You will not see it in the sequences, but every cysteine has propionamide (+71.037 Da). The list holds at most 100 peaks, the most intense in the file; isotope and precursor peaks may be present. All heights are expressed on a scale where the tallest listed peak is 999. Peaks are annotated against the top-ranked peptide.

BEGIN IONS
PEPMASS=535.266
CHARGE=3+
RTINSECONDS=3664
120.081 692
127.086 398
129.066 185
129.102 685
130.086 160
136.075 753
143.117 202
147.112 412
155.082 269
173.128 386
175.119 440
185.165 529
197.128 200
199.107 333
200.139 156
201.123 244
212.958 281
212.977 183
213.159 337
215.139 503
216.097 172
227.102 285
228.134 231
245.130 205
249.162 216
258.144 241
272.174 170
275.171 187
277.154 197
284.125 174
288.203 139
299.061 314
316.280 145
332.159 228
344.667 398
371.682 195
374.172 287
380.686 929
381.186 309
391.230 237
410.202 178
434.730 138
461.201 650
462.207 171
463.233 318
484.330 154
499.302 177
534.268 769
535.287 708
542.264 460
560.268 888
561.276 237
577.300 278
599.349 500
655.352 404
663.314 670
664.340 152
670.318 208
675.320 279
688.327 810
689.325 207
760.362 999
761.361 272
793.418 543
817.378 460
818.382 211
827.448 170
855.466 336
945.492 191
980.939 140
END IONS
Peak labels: 147.11 -> y1, 275.17 -> y2, 463.23 -> y4, 663.31 -> y6, 760.36 -> y7, 380.69 -> y7^2, 817.38 -> y8, 332.16 -> b3, 461.20 -> b4, 560.27 -> b5, 688.33 -> b6, 129.10 -> y1-H2O, 130.09 -> y1-NH3, 258.14 -> y2-NH3, 371.68 -> y7-H2O^2, 542.26 -> b5-H2O, 670.32 -> b6-H2O, 284.13 -> int GPE, 374.17 -> int PFE, 120.08 -> Imm-F, 381.19 -> y7^2 isotope, 462.21 -> b4 isotope, 561.28 -> b5 isotope, 689.33 -> b6 isotope, 761.36 -> y7 isotope, 818.38 -> y8 isotope
Possible identities:
#1 SPFEVQVGPEAGMQK	0.98
Elemental formula: C70H110N18O23S
Monoisotopic mass: 1602.7712 Da
Share of listed intensity explained: 46%
Backbone bonds with an ion: 10 of 14
Precursor neutral mass: 1602.776 Da
Stretches of unproven order: S1-F3, E10-A11, G12-M13

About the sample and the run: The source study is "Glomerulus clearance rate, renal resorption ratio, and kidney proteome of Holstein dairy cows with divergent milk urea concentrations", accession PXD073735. The specimen is from Bos taurus. Sample conditions: strain: German Holstein; material: kidney cortex and medulla; medium: total mixed ration, 15% crude protein. Protease used: trypsin. The peptides were measured on Q Exactive HF.